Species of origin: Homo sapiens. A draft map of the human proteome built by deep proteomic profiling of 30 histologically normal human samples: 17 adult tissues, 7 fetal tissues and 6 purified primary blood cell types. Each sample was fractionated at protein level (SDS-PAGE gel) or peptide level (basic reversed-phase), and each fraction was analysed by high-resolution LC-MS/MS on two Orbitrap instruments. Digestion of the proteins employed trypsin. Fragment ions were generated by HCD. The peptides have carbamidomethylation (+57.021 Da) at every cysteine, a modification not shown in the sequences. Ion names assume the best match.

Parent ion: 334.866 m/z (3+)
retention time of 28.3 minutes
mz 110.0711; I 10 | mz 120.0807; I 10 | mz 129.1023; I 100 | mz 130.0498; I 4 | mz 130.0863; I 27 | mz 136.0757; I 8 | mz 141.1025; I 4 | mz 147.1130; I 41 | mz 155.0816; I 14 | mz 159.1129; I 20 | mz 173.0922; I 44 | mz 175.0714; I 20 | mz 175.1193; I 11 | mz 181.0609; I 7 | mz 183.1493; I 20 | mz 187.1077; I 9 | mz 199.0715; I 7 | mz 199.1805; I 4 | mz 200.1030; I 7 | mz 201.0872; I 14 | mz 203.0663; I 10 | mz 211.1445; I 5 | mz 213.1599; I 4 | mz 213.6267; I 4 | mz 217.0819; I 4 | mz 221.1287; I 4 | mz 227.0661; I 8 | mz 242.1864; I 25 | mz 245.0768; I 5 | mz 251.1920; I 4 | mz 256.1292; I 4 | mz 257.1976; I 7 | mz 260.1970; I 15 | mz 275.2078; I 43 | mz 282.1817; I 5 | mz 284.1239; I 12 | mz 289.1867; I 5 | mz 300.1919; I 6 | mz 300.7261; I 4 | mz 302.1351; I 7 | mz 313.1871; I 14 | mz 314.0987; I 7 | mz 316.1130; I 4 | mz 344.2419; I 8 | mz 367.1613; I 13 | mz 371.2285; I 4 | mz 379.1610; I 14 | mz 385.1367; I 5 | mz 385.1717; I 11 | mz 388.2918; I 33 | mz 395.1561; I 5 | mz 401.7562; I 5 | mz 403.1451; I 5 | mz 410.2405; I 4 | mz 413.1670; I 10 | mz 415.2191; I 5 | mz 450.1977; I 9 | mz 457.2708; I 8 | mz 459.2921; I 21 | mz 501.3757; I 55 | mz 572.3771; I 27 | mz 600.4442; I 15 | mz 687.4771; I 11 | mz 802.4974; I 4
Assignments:
y_1 147.1130
y_2 275.2078
y_3 388.2918
y_4 501.3757
y_4^2 251.1920
y_5 600.4442
y_5^2 300.7261
y_6 687.4771
y_6^2 344.2419
y_7 802.4974
y_7^2 401.7562
b_2 201.0872
b_3 316.1130
b_4 403.1451
y_1-18 129.1023
y_1-17 130.0863
y_2-18 257.1976
y_8-18^2 457.2708
b_4-18 385.1367
a_2 173.0922
int. SVL-18 282.1817
int. DSV-18 284.1239
int. SVL 300.1919
int. DSV 302.1351
int. DSVL 415.2191
Candidate sequences:
#1 AEDSVLLKK - near certain
Modified residues: none | Formula: C44H79N11O15 | Theoretical neutral mass: 1001.5757 Da | Protein match: Protein Hook homolog 3 (HOOK3, Q86VS8) | Location: 538-546 | Protein's organism: Homo sapiens | Measured neutral mass: 1001.576 Da | Order not fixed by the main ion series: A1-E2